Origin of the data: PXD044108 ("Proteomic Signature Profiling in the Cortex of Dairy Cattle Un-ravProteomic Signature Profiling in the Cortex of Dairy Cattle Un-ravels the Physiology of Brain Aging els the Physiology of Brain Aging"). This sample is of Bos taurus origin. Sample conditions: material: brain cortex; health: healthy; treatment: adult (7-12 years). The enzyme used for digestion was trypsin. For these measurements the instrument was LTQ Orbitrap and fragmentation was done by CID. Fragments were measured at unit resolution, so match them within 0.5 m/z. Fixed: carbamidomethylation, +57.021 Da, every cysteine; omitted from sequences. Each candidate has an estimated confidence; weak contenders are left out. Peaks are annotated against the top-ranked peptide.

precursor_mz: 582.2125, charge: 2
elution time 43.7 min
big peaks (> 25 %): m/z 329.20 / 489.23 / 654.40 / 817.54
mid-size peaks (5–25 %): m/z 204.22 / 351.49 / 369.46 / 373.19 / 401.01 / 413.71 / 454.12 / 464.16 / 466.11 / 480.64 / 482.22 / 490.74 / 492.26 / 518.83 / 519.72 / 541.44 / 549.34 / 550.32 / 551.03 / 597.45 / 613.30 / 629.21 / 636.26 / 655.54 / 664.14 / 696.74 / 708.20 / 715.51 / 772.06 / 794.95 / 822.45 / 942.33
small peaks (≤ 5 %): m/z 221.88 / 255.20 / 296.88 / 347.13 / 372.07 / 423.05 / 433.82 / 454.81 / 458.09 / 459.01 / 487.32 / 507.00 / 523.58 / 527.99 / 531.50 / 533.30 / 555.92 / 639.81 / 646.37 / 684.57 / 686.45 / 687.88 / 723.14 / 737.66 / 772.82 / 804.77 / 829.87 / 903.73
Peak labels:
204.22 → y2 +GK
597.45 → y5 +DMM[Oxidation]
654.40 → y6 +G
817.54 → y7 +Y
489.23 → y8²⁺ +C
347.13 → b3 +EGC
329.20 → b3-H2O
492.26 → b4-H2O
549.34 → b5-H2O
942.33 → b8-H2O
482.22 → y4 or a4
550.32 → b5-H2O iso1
655.54 → y6 iso1
Peptide: EGCYGDMM[Oxidation]GK
Assignment confidence: fairly confident, 85%
Other candidates: EGCYGDM[Oxidation]MGK [doubtful, 15%]
Modifications: oxidation on M8
Formula: C45H70N12O18S3
Mass error: +1.0 ppm
Intensity explained: 48%
Bonds covered: 5 of 9
Taxon: Bos taurus
Precursor neutral mass: 1162.410 Da